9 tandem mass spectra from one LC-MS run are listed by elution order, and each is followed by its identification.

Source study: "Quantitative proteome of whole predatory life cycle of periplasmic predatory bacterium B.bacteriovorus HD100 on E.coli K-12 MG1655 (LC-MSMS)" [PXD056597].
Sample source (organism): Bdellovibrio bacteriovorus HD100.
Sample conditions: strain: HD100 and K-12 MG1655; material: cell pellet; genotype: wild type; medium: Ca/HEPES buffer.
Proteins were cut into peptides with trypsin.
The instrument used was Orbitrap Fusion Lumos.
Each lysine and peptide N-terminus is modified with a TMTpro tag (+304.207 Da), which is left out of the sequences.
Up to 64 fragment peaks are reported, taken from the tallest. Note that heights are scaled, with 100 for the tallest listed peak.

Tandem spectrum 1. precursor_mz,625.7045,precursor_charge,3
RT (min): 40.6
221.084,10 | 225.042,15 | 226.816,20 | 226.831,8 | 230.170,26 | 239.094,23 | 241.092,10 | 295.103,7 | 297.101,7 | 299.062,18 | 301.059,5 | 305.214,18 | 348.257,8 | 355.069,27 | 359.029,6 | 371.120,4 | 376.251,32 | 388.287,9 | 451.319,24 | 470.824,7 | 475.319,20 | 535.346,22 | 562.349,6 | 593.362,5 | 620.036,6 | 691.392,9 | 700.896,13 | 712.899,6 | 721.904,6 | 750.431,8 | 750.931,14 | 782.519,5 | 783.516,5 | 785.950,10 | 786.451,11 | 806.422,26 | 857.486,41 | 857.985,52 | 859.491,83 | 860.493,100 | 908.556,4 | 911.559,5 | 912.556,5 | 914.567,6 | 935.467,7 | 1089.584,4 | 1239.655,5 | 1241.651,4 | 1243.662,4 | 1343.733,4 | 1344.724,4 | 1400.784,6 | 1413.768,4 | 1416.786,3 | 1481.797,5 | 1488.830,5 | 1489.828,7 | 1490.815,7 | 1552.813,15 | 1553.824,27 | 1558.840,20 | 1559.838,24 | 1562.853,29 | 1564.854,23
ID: AVSEDEGKK
Reliability: high, 99%
Mass error: -0.7 ppm
Matched intensity: 23%
Order taken from the database: G7-K8
Marked peaks:
221.084,10 [n/a] | 225.042,15 [n/a] | 226.816,20 [n/a] | 226.831,8 [n/a] | 230.170,26 [n/a] | 239.094,23 [n/a] | 241.092,10 [n/a] | 295.103,7 [n/a] | 297.101,7 [n/a] | 299.062,18 [n/a] | 301.059,5 [n/a] | 305.214,18 [tag ion] | 348.257,8 [a1] | 355.069,27 [n/a] | 359.029,6 [n/a] | 371.120,4 [n/a] | 376.251,32 [b1] | 388.287,9 [n/a] | 451.319,24 [y1] | 470.824,7 [y3 2+] | 475.319,20 [b2] | 535.346,22 [y4 2+] | 562.349,6 [b3] | 593.362,5 [n/a] | 620.036,6 [n/a] | 691.392,9 [b4] | 700.896,13 [y7 2+] | 712.899,6 [b8 2+] | 721.904,6 [n/a] | 750.431,8 [y8 2+] | 750.931,14 [y8 2+ isotope] | 782.519,5 [n/a] | 783.516,5 [n/a] | 785.950,10 [n/a] | 786.451,11 [n/a] | 806.422,26 [b5] | 857.486,41 [n/a] | 857.985,52 [n/a] | 859.491,83 [n/a] | 860.493,100 [n/a] | 908.556,4 [n/a] | 911.559,5 [n/a] | 912.556,5 [n/a] | 914.567,6 [n/a] | 935.467,7 [b6] | 1089.584,4 [n/a] | 1239.655,5 [n/a] | 1241.651,4 [n/a] | 1243.662,4 [n/a] | 1343.733,4 [n/a] | 1344.724,4 [n/a] | 1400.784,6 [y7] | 1413.768,4 [n/a] | 1416.786,3 [n/a] | 1481.797,5 [n/a] | 1488.830,5 [n/a] | 1489.828,7 [n/a] | 1490.815,7 [n/a] | 1552.813,15 [n/a] | 1553.824,27 [n/a] | 1558.840,20 [n/a] | 1559.838,24 [n/a] | 1562.853,29 [n/a] | 1564.854,23 [n/a]

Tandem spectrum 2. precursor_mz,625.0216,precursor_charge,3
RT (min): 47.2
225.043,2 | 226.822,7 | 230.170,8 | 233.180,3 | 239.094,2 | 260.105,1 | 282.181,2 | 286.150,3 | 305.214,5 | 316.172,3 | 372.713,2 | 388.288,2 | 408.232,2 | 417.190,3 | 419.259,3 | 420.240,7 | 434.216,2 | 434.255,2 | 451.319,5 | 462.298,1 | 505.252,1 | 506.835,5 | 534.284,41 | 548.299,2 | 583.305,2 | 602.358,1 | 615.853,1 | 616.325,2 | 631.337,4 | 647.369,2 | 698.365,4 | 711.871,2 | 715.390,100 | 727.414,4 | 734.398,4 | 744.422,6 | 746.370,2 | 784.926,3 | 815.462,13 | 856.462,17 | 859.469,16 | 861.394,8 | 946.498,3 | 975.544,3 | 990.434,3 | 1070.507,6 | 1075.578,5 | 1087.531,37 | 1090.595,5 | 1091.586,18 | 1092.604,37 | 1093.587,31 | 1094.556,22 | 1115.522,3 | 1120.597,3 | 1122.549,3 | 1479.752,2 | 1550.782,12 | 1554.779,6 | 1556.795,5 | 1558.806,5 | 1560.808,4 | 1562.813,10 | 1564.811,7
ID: DYYDEKK
Reliability: fairly high, 90%
Mass error: -1.1 ppm
Matched intensity: 8%
Order taken from the database: none
Marked peaks:
225.043,2 [n/a] | 226.822,7 [n/a] | 230.170,8 [n/a] | 233.180,3 [n/a] | 239.094,2 [n/a] | 260.105,1 [n/a] | 282.181,2 [n/a] | 286.150,3 [n/a] | 305.214,5 [tag ion] | 316.172,3 [n/a] | 372.713,2 [n/a] | 388.288,2 [n/a] | 408.232,2 [n/a] | 417.190,3 [n/a] | 419.259,3 [n/a] | 420.240,7 [b1] | 434.216,2 [n/a] | 434.255,2 [n/a] | 451.319,5 [y1] | 462.298,1 [n/a] | 505.252,1 [n/a] | 506.835,5 [y3 2+] | 534.284,41 [n/a] | 548.299,2 [n/a] | 583.305,2 [b2] | 602.358,1 [n/a] | 615.853,1 [n/a] | 616.325,2 [n/a] | 631.337,4 [n/a] | 647.369,2 [n/a] | 698.365,4 [n/a] | 711.871,2 [b6 2+] | 715.390,100 [n/a] | 727.414,4 [y6 2+] | 734.398,4 [n/a] | 744.422,6 [n/a] | 746.370,2 [b3] | 784.926,3 [n/a] | 815.462,13 [n/a] | 856.462,17 [n/a] | 859.469,16 [n/a] | 861.394,8 [b4] | 946.498,3 [n/a] | 975.544,3 [n/a] | 990.434,3 [b5] | 1070.507,6 [n/a] | 1075.578,5 [n/a] | 1087.531,37 [n/a] | 1090.595,5 [n/a] | 1091.586,18 [n/a] | 1092.604,37 [n/a] | 1093.587,31 [n/a] | 1094.556,22 [n/a] | 1115.522,3 [n/a] | 1120.597,3 [n/a] | 1122.549,3 [n/a] | 1479.752,2 [n/a] | 1550.782,12 [n/a] | 1554.779,6 [n/a] | 1556.795,5 [n/a] | 1558.806,5 [n/a] | 1560.808,4 [n/a] | 1562.813,10 [n/a] | 1564.811,7 [n/a]
Probably mixed in: NDPLAMQR, charge 2, m/z 624.84; its peaks: y3 at 434.216, y4 at 505.252, b2 at 534.284, b3 at 631.337, y6 at 715.390, b4 at 744.422, b5 at 815.462, b6 at 946.498

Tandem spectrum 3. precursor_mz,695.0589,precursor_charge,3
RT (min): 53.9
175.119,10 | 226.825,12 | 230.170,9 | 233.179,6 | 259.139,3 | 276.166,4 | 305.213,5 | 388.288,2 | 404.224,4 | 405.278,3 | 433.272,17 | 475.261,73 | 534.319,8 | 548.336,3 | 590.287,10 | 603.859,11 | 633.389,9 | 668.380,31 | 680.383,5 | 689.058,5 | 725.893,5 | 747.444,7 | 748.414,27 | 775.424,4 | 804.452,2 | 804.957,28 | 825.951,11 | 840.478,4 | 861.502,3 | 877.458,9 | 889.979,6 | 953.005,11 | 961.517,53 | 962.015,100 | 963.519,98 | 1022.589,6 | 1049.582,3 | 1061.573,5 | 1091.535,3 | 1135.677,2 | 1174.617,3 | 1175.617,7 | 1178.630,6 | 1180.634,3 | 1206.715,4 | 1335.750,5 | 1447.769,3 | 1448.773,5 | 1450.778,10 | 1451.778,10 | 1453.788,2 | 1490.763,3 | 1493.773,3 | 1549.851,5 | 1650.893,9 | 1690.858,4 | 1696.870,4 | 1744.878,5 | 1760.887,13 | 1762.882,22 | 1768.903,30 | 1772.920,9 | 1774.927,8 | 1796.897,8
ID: QTVDEALKDAQTR
Reliability: high, 99%
Mass error: -0.8 ppm
Matched intensity: 43%
Order taken from the database: none
Marked peaks:
175.119,10 [y1] | 226.825,12 [n/a] | 230.170,9 [n/a] | 233.179,6 [n/a] | 259.139,3 [y2-NH3] | 276.166,4 [y2] | 305.213,5 [tag ion] | 388.288,2 [n/a] | 404.224,4 [y3] | 405.278,3 [a1] | 433.272,17 [b1] | 475.261,73 [y4] | 534.319,8 [b2] | 548.336,3 [internal KD] | 590.287,10 [y5] | 603.859,11 [y8 2+] | 633.389,9 [b3] | 668.380,31 [y9 2+] | 680.383,5 [n/a] | 689.058,5 [prec-H2O 3+] | 725.893,5 [y10 2+] | 747.444,7 [b8 2+] | 748.414,27 [b4] | 775.424,4 [y11 2+] | 804.452,2 [n/a] | 804.957,28 [b9 2+] | 825.951,11 [y12 2+] | 840.478,4 [b10 2+] | 861.502,3 [n/a] | 877.458,9 [b5] | 889.979,6 [n/a] | 953.005,11 [n/a] | 961.517,53 [n/a] | 962.015,100 [n/a] | 963.519,98 [n/a] | 1022.589,6 [y6] | 1049.582,3 [n/a] | 1061.573,5 [b7] | 1091.535,3 [n/a] | 1135.677,2 [y7] | 1174.617,3 [n/a] | 1175.617,7 [n/a] | 1178.630,6 [n/a] | 1180.634,3 [n/a] | 1206.715,4 [y8] | 1335.750,5 [y9] | 1447.769,3 [n/a] | 1448.773,5 [n/a] | 1450.778,10 [y10] | 1451.778,10 [y10 isotope] | 1453.788,2 [n/a] | 1490.763,3 [n/a] | 1493.773,3 [n/a] | 1549.851,5 [y11] | 1650.893,9 [y12] | 1690.858,4 [n/a] | 1696.870,4 [n/a] | 1744.878,5 [n/a] | 1760.887,13 [n/a] | 1762.882,22 [n/a] | 1768.903,30 [n/a] | 1772.920,9 [n/a] | 1774.927,8 [n/a] | 1796.897,8 [n/a]

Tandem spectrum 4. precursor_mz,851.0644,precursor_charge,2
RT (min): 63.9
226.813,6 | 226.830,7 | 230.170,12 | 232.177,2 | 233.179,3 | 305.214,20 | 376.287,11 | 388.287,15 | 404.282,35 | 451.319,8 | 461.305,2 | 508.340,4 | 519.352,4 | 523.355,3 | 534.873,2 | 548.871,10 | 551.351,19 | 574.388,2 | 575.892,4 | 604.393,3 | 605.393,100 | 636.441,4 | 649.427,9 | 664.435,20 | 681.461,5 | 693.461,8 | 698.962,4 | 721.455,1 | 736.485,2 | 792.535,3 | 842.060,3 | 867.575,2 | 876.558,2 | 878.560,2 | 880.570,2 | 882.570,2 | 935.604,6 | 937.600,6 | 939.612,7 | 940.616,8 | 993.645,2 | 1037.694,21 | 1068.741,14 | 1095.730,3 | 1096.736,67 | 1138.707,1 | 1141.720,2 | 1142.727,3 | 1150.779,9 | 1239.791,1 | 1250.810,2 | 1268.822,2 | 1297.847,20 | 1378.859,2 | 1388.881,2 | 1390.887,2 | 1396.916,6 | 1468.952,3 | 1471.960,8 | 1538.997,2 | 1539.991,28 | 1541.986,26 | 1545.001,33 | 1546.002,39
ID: VFLKPGK
Reliability: high, 99%
Mass error: -1.6 ppm
Matched intensity: 59%
Order taken from the database: none
Marked peaks:
226.813,6 [n/a] | 226.830,7 [n/a] | 230.170,12 [n/a] | 232.177,2 [n/a] | 233.179,3 [n/a] | 305.214,20 [tag ion] | 376.287,11 [a1] | 388.287,15 [n/a] | 404.282,35 [b1] | 451.319,8 [y1] | 461.305,2 [n/a] | 508.340,4 [y2] | 519.352,4 [y4 2+] | 523.355,3 [a2] | 534.873,2 [n/a] | 548.871,10 [b4 2+] | 551.351,19 [b2] | 574.388,2 [n/a] | 575.892,4 [y5 2+] | 604.393,3 [n/a] | 605.393,100 [y3] | 636.441,4 [a3] | 649.427,9 [y6 2+] | 664.435,20 [b3] | 681.461,5 [n/a] | 693.461,8 [internal FLK] | 698.962,4 [n/a] | 721.455,1 [n/a] | 736.485,2 [n/a] | 792.535,3 [n/a] | 842.060,3 [prec-H2O 2+] | 867.575,2 [n/a] | 876.558,2 [n/a] | 878.560,2 [n/a] | 880.570,2 [n/a] | 882.570,2 [n/a] | 935.604,6 [n/a] | 937.600,6 [n/a] | 939.612,7 [n/a] | 940.616,8 [n/a] | 993.645,2 [n/a] | 1037.694,21 [y4] | 1068.741,14 [a4] | 1095.730,3 [n/a] | 1096.736,67 [b4] | 1138.707,1 [n/a] | 1141.720,2 [n/a] | 1142.727,3 [n/a] | 1150.779,9 [y5] | 1239.791,1 [n/a] | 1250.810,2 [b6] | 1268.822,2 [n/a] | 1297.847,20 [y6] | 1378.859,2 [n/a] | 1388.881,2 [n/a] | 1390.887,2 [n/a] | 1396.916,6 [n/a] | 1468.952,3 [n/a] | 1471.960,8 [n/a] | 1538.997,2 [n/a] | 1539.991,28 [n/a] | 1541.986,26 [n/a] | 1545.001,33 [n/a] | 1546.002,39 [n/a]

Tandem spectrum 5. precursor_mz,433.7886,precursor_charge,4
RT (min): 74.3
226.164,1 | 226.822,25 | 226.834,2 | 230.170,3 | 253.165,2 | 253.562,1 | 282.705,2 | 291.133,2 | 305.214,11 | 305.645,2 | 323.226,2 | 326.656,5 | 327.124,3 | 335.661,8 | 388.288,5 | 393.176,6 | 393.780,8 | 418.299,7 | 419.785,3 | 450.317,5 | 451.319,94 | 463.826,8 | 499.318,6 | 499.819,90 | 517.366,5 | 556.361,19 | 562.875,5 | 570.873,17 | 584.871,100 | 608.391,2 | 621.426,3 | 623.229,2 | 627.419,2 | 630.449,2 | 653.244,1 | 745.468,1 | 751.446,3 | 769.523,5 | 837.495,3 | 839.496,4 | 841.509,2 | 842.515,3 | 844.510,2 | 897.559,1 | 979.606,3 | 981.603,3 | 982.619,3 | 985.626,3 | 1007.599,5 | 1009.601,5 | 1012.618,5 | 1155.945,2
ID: IVIRPDLGIK
Reliability: high, 99%
Mass error: -0.9 ppm
Matched intensity: 69%
Order taken from the database: P5-D6
Marked peaks:
226.164,1 [y1 2+] | 226.822,25 [n/a] | 226.834,2 [n/a] | 230.170,3 [n/a] | 253.165,2 [n/a] | 253.562,1 [n/a] | 282.705,2 [y2 2+] | 291.133,2 [n/a] | 305.214,11 [tag ion] | 305.645,2 [n/a] | 323.226,2 [n/a] | 326.656,5 [n/a] | 327.124,3 [n/a] | 335.661,8 [n/a] | 388.288,5 [n/a] | 393.176,6 [n/a] | 393.780,8 [b4 2+] | 418.299,7 [b1] | 419.785,3 [n/a] | 450.317,5 [n/a] | 451.319,94 [y1] | 463.826,8 [n/a] | 499.318,6 [n/a] | 499.819,90 [b6 2+] | 517.366,5 [b2] | 556.361,19 [b7 2+] | 562.875,5 [n/a] | 570.873,17 [n/a] | 584.871,100 [b8 2+] | 608.391,2 [y8 2+] | 621.426,3 [y3] | 623.229,2 [n/a] | 627.419,2 [n/a] | 630.449,2 [b3] | 653.244,1 [n/a] | 745.468,1 [n/a] | 751.446,3 [n/a] | 769.523,5 [b4-NH3] | 837.495,3 [n/a] | 839.496,4 [n/a] | 841.509,2 [n/a] | 842.515,3 [n/a] | 844.510,2 [n/a] | 897.559,1 [n/a] | 979.606,3 [n/a] | 981.603,3 [b6-NH3] | 982.619,3 [n/a] | 985.626,3 [n/a] | 1007.599,5 [n/a] | 1009.601,5 [n/a] | 1012.618,5 [n/a] | 1155.945,2 [n/a]

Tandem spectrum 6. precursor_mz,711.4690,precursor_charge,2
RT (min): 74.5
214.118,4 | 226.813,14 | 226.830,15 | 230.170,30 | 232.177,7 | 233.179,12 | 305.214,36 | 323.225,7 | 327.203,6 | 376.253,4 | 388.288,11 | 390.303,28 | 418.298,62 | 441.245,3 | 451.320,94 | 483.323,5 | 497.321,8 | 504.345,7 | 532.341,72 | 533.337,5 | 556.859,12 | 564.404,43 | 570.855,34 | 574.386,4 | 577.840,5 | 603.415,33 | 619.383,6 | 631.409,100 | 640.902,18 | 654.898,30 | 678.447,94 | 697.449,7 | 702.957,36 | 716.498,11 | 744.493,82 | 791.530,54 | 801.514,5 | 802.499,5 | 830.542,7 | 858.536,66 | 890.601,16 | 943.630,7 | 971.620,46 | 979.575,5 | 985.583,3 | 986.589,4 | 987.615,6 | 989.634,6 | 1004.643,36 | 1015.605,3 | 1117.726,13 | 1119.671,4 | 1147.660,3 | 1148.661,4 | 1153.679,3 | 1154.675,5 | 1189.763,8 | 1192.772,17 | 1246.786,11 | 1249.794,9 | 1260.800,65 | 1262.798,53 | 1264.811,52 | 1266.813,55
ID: LNVINIK
Reliability: high, 99%
Mass error: -2.0 ppm
Matched intensity: 63%
Order taken from the database: none
Marked peaks:
214.118,4 [internal NV] | 226.813,14 [n/a] | 226.830,15 [n/a] | 230.170,30 [n/a] | 232.177,7 [n/a] | 233.179,12 [n/a] | 305.214,36 [tag ion] | 323.225,7 [n/a] | 327.203,6 [internal NVI] | 376.253,4 [n/a] | 388.288,11 [n/a] | 390.303,28 [a1] | 418.298,62 [b1] | 441.245,3 [internal NVIN] | 451.320,94 [y1] | 483.323,5 [n/a] | 497.321,8 [n/a] | 504.345,7 [a2] | 532.341,72 [b2] | 533.337,5 [n/a] | 556.859,12 [n/a] | 564.404,43 [y2] | 570.855,34 [n/a] | 574.386,4 [n/a] | 577.840,5 [n/a] | 603.415,33 [a3] | 619.383,6 [n/a] | 631.409,100 [b3] | 640.902,18 [n/a] | 654.898,30 [n/a] | 678.447,94 [y3] | 697.449,7 [n/a] | 702.957,36 [prec-NH3 2+] | 716.498,11 [a4] | 744.493,82 [b4] | 791.530,54 [y4] | 801.514,5 [n/a] | 802.499,5 [n/a] | 830.542,7 [a5] | 858.536,66 [b5] | 890.601,16 [y5] | 943.630,7 [a6] | 971.620,46 [b6] | 979.575,5 [n/a] | 985.583,3 [n/a] | 986.589,4 [n/a] | 987.615,6 [y6-NH3] | 989.634,6 [n/a] | 1004.643,36 [y6] | 1015.605,3 [n/a] | 1117.726,13 [n/a] | 1119.671,4 [n/a] | 1147.660,3 [n/a] | 1148.661,4 [n/a] | 1153.679,3 [n/a] | 1154.675,5 [n/a] | 1189.763,8 [n/a] | 1192.772,17 [n/a] | 1246.786,11 [n/a] | 1249.794,9 [n/a] | 1260.800,65 [n/a] | 1262.798,53 [n/a] | 1264.811,52 [n/a] | 1266.813,55 [n/a]

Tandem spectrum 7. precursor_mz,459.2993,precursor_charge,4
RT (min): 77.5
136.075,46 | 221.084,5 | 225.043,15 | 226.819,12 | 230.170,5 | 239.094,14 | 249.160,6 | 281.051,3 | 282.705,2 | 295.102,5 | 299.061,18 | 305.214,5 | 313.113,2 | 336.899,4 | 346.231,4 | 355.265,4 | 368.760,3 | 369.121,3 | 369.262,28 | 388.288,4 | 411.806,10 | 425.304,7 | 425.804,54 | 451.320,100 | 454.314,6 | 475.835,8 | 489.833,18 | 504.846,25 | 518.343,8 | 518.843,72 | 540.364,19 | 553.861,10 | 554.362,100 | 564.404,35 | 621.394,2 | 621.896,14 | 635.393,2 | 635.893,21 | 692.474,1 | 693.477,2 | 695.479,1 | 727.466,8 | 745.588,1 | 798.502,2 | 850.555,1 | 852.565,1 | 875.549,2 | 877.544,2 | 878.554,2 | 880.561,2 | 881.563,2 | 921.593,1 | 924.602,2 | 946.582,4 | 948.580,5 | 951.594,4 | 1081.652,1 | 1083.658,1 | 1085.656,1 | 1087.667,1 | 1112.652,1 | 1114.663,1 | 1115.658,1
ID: KLWAYIK
Reliability: high, 99%
Mass error: -0.9 ppm
Matched intensity: 63%
Order taken from the database: none
Marked peaks:
136.075,46 [imm(Y)] | 221.084,5 [n/a] | 225.043,15 [n/a] | 226.819,12 [n/a] | 230.170,5 [n/a] | 239.094,14 [n/a] | 249.160,6 [n/a] | 281.051,3 [n/a] | 282.705,2 [y2 2+] | 295.102,5 [n/a] | 299.061,18 [n/a] | 305.214,5 [tag ion] | 313.113,2 [n/a] | 336.899,4 [n/a] | 346.231,4 [n/a] | 355.265,4 [n/a] | 368.760,3 [n/a] | 369.121,3 [n/a] | 369.262,28 [b1 2+] | 388.288,4 [n/a] | 411.806,10 [n/a] | 425.304,7 [n/a] | 425.804,54 [b2 2+] | 451.320,100 [y1] | 454.314,6 [n/a] | 475.835,8 [n/a] | 489.833,18 [n/a] | 504.846,25 [n/a] | 518.343,8 [n/a] | 518.843,72 [b3 2+] | 540.364,19 [n/a] | 553.861,10 [n/a] | 554.362,100 [b4 2+] | 564.404,35 [y2] | 621.394,2 [n/a] | 621.896,14 [n/a] | 635.393,2 [n/a] | 635.893,21 [b5 2+] | 692.474,1 [n/a] | 693.477,2 [n/a] | 695.479,1 [n/a] | 727.466,8 [y3] | 745.588,1 [n/a] | 798.502,2 [y4] | 850.555,1 [n/a] | 852.565,1 [n/a] | 875.549,2 [n/a] | 877.544,2 [n/a] | 878.554,2 [n/a] | 880.561,2 [n/a] | 881.563,2 [n/a] | 921.593,1 [n/a] | 924.602,2 [n/a] | 946.582,4 [n/a] | 948.580,5 [n/a] | 951.594,4 [n/a] | 1081.652,1 [n/a] | 1083.658,1 [n/a] | 1085.656,1 [n/a] | 1087.667,1 [n/a] | 1112.652,1 [n/a] | 1114.663,1 [n/a] | 1115.658,1 [n/a]

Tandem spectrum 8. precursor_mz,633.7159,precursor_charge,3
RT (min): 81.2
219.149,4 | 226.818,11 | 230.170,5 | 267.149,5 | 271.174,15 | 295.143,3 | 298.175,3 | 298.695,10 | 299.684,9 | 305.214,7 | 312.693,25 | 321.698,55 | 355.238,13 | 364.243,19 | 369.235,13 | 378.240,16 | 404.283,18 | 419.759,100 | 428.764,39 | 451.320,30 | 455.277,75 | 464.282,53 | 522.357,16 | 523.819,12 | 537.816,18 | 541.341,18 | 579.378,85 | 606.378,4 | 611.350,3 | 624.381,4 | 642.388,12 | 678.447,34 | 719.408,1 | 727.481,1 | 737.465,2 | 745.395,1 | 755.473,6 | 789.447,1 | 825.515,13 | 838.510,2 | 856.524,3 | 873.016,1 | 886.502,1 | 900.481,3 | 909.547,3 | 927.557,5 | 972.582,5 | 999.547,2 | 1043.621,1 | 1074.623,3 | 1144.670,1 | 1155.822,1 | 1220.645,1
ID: VHTITAFFVGAK
Reliability: high, 99%
Mass error: -0.9 ppm
Matched intensity: 87%
Order taken from the database: none
Marked peaks:
219.149,4 [n/a] | 226.818,11 [n/a] | 230.170,5 [n/a] | 267.149,5 [internal FF-CO] | 271.174,15 [b2 2+] | 295.143,3 [internal FF] | 298.175,3 [n/a] | 298.695,10 [n/a] | 299.684,9 [n/a] | 305.214,7 [tag ion] | 312.693,25 [b3-H2O 2+] | 321.698,55 [b3 2+] | 355.238,13 [n/a] | 364.243,19 [n/a] | 369.235,13 [b4-H2O 2+] | 378.240,16 [b4 2+] | 404.283,18 [b1] | 419.759,100 [b5-H2O 2+] | 428.764,39 [b5 2+] | 451.320,30 [y1] | 455.277,75 [b6-H2O 2+] | 464.282,53 [b6 2+] | 522.357,16 [y2] | 523.819,12 [n/a] | 537.816,18 [b7 2+] | 541.341,18 [b2] | 579.378,85 [y3] | 606.378,4 [n/a] | 611.350,3 [b8 2+] | 624.381,4 [b3-H2O] | 642.388,12 [b3] | 678.447,34 [y4] | 719.408,1 [n/a] | 727.481,1 [a4] | 737.465,2 [b4-H2O] | 745.395,1 [n/a] | 755.473,6 [b4] | 789.447,1 [n/a] | 825.515,13 [y5] | 838.510,2 [b5-H2O] | 856.524,3 [b5] | 873.016,1 [n/a] | 886.502,1 [n/a] | 900.481,3 [n/a] | 909.547,3 [b6-H2O] | 927.557,5 [b6] | 972.582,5 [y6] | 999.547,2 [n/a] | 1043.621,1 [y7] | 1074.623,3 [b7] | 1144.670,1 [y8] | 1155.822,1 [n/a] | 1220.645,1 [n/a]

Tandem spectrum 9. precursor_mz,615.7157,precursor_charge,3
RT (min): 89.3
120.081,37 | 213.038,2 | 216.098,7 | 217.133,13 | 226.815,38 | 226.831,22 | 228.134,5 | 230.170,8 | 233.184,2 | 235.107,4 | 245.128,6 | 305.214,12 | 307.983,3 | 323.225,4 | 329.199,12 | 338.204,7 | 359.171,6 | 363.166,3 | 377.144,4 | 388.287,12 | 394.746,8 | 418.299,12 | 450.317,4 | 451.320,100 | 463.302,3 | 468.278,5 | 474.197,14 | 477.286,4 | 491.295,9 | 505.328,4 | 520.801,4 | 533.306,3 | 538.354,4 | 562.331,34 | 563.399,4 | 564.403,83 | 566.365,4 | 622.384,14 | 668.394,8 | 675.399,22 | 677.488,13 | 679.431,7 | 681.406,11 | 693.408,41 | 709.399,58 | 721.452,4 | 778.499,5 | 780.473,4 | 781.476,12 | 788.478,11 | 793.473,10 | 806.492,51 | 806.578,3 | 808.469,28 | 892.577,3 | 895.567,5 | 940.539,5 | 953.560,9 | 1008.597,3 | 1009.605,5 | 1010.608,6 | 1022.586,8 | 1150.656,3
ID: ISTSLFSQILK
Reliability: high, 99%
Mass error: -0.8 ppm
Matched intensity: 50%
Order taken from the database: T3-S4, S7-Q8
Marked peaks:
120.081,37 [imm(F)] | 213.038,2 [n/a] | 216.098,7 [internal SQ] | 217.133,13 [n/a] | 226.815,38 [n/a] | 226.831,22 [n/a] | 228.134,5 [n/a] | 230.170,8 [n/a] | 233.184,2 [n/a] | 235.107,4 [internal FS] | 245.128,6 [n/a] | 305.214,12 [tag ion] | 307.983,3 [n/a] | 323.225,4 [n/a] | 329.199,12 [n/a] | 338.204,7 [n/a] | 359.171,6 [n/a] | 363.166,3 [internal FSQ] | 377.144,4 [n/a] | 388.287,12 [n/a] | 394.746,8 [n/a] | 418.299,12 [b1] | 450.317,4 [n/a] | 451.320,100 [y1] | 463.302,3 [n/a] | 468.278,5 [n/a] | 474.197,14 [n/a] | 477.286,4 [n/a] | 491.295,9 [n/a] | 505.328,4 [b2] | 520.801,4 [n/a] | 533.306,3 [n/a] | 538.354,4 [n/a] | 562.331,34 [n/a] | 563.399,4 [n/a] | 564.403,83 [y2] | 566.365,4 [n/a] | 622.384,14 [n/a] | 668.394,8 [n/a] | 675.399,22 [b4-H2O] | 677.488,13 [y3] | 679.431,7 [n/a] | 681.406,11 [n/a] | 693.408,41 [b4] | 709.399,58 [n/a] | 721.452,4 [n/a] | 778.499,5 [a5] | 780.473,4 [n/a] | 781.476,12 [n/a] | 788.478,11 [b5-H2O] | 793.473,10 [n/a] | 806.492,51 [b5] | 806.578,3 [n/a] | 808.469,28 [n/a] | 892.577,3 [y5] | 895.567,5 [n/a] | 940.539,5 [n/a] | 953.560,9 [b6] | 1008.597,3 [n/a] | 1009.605,5 [n/a] | 1010.608,6 [n/a] | 1022.586,8 [b7-H2O] | 1150.656,3 [n/a]
Probably mixed in: YISILNLVGNK, charge 3, m/z 614.72; its peaks: y3 at 622.384, b3 at 668.394, y4 at 721.452, b4 at 781.476, b6 at 1008.597